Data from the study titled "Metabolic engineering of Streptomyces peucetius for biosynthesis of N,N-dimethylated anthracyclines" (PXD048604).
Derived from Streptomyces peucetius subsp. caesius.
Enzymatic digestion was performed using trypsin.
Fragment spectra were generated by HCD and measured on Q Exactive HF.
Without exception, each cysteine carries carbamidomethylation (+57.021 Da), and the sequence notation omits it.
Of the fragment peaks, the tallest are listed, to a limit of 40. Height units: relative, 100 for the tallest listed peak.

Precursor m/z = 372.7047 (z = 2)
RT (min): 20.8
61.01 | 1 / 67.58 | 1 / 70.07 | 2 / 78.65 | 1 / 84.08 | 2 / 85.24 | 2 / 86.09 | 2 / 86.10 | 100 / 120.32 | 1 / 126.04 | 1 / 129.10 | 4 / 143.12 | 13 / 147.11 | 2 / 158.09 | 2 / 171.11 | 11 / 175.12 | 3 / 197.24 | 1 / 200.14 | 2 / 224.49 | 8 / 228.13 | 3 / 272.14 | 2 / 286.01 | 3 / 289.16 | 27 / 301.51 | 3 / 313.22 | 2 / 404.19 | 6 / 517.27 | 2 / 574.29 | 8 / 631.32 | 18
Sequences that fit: {"LGGIDNR": "high"}
Formula: C30H53N11O11
Intensity explained: 84%
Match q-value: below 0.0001
From protein: Isocitrate dehydrogenase [NADP] (OGH68_02870, A0ABY6I0M4)
Residues: 649-655
Organism: Streptomyces peucetius
Ions assigned: 175.12 (y1); 289.16 (y2); 404.19 (y3); 517.27 (y4); 574.29 (y5); 631.32 (y6); 171.11 (b2); 228.13 (b3); 158.09 (y1-NH3); 272.14 (y2-NH3); 143.12 (a2); 200.14 (a3); 86.10 (imm L/I)